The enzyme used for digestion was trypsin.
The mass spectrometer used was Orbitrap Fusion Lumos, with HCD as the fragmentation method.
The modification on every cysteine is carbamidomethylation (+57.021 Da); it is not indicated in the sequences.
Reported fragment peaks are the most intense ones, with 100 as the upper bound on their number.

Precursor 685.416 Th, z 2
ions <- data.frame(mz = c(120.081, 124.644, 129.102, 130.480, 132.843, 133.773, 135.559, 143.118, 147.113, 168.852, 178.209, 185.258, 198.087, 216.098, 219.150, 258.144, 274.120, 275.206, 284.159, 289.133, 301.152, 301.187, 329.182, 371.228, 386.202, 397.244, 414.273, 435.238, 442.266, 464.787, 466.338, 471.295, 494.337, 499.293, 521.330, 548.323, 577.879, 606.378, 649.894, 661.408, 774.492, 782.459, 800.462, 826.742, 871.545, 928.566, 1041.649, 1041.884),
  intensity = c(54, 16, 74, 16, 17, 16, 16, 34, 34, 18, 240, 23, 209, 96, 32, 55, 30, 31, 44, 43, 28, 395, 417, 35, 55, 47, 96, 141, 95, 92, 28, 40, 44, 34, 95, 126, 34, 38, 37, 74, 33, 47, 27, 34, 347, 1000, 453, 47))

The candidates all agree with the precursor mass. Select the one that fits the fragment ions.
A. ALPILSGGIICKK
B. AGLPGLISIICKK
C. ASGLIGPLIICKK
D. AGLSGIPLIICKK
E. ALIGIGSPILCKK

The peptide is ASGLIGPLIICKK (C). Matched ions (b and y): 6 for A, 6 for B, 17 for C, 13 for D and 6 for E.

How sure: almost certain
Fragment ions: y1 at 147.11 | y2 at 275.21 | y3 at 435.24 | y4 at 548.32 | y5 at 661.41 | y6 at 774.49 | y7 at 871.55 | y8 at 928.57 | y8^2 at 464.79 | y9 at 1041.65 | y9^2 at 521.33 | y11^2 at 606.38 | y12^2 at 649.89 | b3 at 216.10 | b4 at 329.18 | b5 at 442.27 | b6 at 499.29 | y1-H2O at 129.10 | b3-H2O at 198.09 | a4 at 301.19 | a5 at 414.27 | a6 at 471.30 | internal-SGL at 258.14 | internal-IC at 274.12 | internal-CK at 289.13 | internal-SGLI at 371.23